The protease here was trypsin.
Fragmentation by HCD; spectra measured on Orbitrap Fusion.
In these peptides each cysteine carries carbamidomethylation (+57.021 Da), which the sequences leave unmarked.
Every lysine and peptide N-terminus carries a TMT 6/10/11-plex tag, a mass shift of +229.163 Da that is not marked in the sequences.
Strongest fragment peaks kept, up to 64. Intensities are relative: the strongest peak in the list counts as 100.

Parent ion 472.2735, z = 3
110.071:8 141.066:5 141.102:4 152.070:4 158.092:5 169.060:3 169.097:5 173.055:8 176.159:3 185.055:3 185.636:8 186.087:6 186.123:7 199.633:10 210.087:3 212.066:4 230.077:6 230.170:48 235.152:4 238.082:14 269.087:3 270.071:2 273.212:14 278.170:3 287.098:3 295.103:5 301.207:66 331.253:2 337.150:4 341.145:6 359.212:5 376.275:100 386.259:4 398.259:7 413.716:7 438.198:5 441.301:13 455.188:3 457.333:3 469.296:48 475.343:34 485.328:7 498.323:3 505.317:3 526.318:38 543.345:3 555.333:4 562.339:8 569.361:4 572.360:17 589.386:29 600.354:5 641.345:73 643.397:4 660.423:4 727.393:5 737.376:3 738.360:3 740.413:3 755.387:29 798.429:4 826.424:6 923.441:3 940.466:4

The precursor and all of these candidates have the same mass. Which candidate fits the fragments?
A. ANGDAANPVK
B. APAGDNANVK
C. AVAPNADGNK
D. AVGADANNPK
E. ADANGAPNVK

Result: B, APAGDNANVK.

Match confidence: 99%
Annotation: 376.275 [y1], 475.343 [y2], 589.386 [y3], 660.423 [y4], 301.207 [b1], 398.259 [b2], 469.296 [b3], 526.318 [b4], 641.345 [b5], 755.387 [b6], 826.424 [b7], 940.466 [b8], 457.333 [y2-H2O], 572.360 [y3-NH3], 643.397 [y4-NH3], 737.376 [b6-H2O], 738.360 [b6-NH3], 923.441 [b8-NH3], 273.212 [a1], 441.301 [a3], 498.323 [a4], 727.393 [a6], 798.429 [a7], 141.102 [internal-PA-CO], 158.092 [internal-NA-CO], 169.097 [internal-PA], 173.055 [internal-GD], 186.087 [internal-NA], 230.077 [internal-DN], 287.098 [internal-GDN], 341.145 [internal-PAGD], 455.188 [internal-PAGDN], 230.170 [tag ion]